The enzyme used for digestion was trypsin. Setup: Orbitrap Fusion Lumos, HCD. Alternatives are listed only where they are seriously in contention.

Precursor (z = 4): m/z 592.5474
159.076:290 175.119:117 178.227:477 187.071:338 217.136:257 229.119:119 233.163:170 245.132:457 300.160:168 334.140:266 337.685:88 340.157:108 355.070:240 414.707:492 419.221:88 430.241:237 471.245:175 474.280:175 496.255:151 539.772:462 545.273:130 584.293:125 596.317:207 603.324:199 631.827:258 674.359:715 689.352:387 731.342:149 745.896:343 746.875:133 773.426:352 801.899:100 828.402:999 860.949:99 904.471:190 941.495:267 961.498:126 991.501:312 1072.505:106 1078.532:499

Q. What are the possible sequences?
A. GEFLSNTQLDALSSMVAEGNKR, probability 0.99

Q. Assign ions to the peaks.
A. y1+ = 175.119, y4+ = 474.280, y5+ = 603.324, y6+ = 674.359, y6++ = 337.685, y7+ = 773.426, y8+ = 904.471, y9+ = 991.501, y9++ = 496.255, y10+ = 1078.532, y10++ = 539.772, y11++ = 596.317, y12++ = 631.827, y13++ = 689.352, y14++ = 745.896, b2+ = 187.071, b3+ = 334.140, b7-H2O+ = 731.342, a2+ = 159.076, internal LD = 229.119

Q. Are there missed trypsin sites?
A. The count is 1, after K21.

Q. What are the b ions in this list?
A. b2 and b3.